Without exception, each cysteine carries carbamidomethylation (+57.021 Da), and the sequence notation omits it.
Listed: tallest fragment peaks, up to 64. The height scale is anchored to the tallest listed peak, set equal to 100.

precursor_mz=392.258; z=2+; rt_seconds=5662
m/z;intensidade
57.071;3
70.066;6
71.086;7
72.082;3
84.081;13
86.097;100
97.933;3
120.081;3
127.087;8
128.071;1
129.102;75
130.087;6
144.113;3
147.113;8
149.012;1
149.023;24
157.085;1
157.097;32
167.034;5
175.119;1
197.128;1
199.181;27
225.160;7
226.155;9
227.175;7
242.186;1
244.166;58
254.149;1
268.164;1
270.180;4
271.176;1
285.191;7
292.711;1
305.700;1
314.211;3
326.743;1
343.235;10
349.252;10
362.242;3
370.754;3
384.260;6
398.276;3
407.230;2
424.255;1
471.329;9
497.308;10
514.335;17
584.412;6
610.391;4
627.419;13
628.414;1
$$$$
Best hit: KIIGQPK, moderate
Neutral mass: 782.501 Da
Fragment annotation: 70.066 (Imm-P), 84.081 (Imm-K-NH3), 86.097 (Imm-L/I), 129.102 (y1-H2O), 130.087 (y1-NH3), 147.113 (y1), 225.160 (b2-NH3), 226.155 (y2-H2O), 242.186 (b2), 244.166 (y2)

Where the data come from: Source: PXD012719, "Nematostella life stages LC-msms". Sample origin: Nematostella vectensis. Proteolysis: trypsin. Spectra were acquired by HCD fragmentation; the instrument was Q Exactive.